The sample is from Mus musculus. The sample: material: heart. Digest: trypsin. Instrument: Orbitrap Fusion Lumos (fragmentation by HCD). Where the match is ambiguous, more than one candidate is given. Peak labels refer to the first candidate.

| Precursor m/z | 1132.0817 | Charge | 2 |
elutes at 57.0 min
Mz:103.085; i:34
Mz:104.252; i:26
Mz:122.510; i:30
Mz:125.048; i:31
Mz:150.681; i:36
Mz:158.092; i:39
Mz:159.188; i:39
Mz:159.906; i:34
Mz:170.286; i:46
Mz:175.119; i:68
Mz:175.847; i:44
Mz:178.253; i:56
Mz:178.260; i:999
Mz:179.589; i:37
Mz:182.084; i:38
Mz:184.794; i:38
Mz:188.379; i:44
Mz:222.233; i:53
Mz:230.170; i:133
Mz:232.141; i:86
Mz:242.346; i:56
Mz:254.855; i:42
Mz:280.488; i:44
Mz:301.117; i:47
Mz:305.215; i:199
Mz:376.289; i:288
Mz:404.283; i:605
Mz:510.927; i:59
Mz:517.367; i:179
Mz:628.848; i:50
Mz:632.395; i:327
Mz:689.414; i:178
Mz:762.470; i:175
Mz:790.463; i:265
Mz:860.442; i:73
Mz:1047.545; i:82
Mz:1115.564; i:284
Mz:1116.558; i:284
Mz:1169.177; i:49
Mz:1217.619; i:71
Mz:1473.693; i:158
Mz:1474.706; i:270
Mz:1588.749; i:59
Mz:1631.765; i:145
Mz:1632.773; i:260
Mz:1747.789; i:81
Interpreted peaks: [(175.119, "y_1 +R"), (232.141, "y_2 +G"), (860.442, "y_8"), (1115.564, "y_11 +PGT"), (1473.693, "y_14 +PC[+57.0215]T"), (1631.765, "y_16 +GT"), (404.283, "b_1 +[+304.2071]-V"), (517.367, "b_2 +L"), (632.395, "b_3 +D"), (689.414, "b_4 +G"), (790.463, "b_5 +T"), (1047.545, "b_7 +PC[+57.0215]"), (158.092, "y_1-NH3"), (376.289, "a_1"), (762.470, "a_5"), (305.215, "tag ion"), (1116.558, "y_11 isotope"), (1474.706, "y_14 isotope"), (1632.773, "y_16 isotope")]
Peptide call: [+304.2071]-VLDGTPC[+57.0215]TPGTQGLC[+57.0215]VAGR, confident, 99%
Modifications: a TMTpro tag on the N-terminus, carbamidomethylation on C7 and carbamidomethylation on C15; Formula: C88[13C]7H160N26[15N]2O31S2; Calculated monoisotopic mass: 2262.1421 Da; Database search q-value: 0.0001; Protein match: ADAMTS-like 5 (Adamtsl5, D3Z689); Species: Mus musculus; Observed mass: 2262.149 Da; Order not fixed by the main ion series: P6-C7, P9-T11, Q12-A17